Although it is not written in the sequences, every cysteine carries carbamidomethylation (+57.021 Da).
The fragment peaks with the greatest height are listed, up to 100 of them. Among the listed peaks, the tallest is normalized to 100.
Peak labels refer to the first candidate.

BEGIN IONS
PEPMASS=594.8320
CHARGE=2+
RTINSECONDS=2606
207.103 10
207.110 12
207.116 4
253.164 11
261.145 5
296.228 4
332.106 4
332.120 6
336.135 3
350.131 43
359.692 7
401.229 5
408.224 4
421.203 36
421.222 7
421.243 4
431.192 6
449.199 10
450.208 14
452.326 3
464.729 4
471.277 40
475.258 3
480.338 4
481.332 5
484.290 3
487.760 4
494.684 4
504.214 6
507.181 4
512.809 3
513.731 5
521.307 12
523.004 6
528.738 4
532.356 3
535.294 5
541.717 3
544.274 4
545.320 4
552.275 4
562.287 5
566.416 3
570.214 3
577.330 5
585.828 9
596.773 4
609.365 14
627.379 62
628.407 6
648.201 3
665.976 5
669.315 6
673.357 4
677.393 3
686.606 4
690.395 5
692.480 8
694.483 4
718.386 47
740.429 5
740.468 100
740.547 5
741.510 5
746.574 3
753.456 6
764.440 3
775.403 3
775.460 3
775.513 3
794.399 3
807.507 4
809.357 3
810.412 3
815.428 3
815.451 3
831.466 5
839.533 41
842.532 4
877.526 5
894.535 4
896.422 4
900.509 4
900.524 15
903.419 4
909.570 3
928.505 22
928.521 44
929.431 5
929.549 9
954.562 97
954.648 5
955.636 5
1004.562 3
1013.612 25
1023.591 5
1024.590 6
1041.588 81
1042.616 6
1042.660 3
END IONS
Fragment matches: y6 = 740.468; y8 = 954.562; y9 = 1041.588; y5 = 627.379; b6 = 718.386; b8 = 928.521; b3 = 350.131; y7 = 839.533; y4 = 471.277; a4 = 421.203; a8 = 900.524; y5-H2O = 609.365; a2 = 207.110; b9++ = 521.307; b4 = 449.199; p-H2O++ = 585.828; b6++ = 359.692; b4-H2O = 431.192; b3-H2O = 332.120; b9-NH3 = 1024.590; b9-H2O = 1023.591; b5 = 562.287; a6 = 690.395; y2 = 261.145; b5-H2O = 544.274; b7++ = 408.224; DVIR internal = 484.290; b7 = 815.451
Possible sequences:
1) FSDVIRPLIE: 99%
Mods: none; Elemental formula: C55H89N13O16; Theoretical neutral mass: 1187.6550 Da; Mass error: -4.7 ppm; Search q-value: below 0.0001; From protein: Isoleucine--tRNA ligase (ileS, Q9AAA5); Measured neutral mass: 1187.649 Da; Residues whose order the peaks leave open: none

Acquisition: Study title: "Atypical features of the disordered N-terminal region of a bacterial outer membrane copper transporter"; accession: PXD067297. Sampled organism(s): Caulobacter vibrioides NA1000. Conditions of this sample: strain: NA1000; medium: PYE. Proteolysis: trypsin. Acquisition instrument: timsTOF Pro.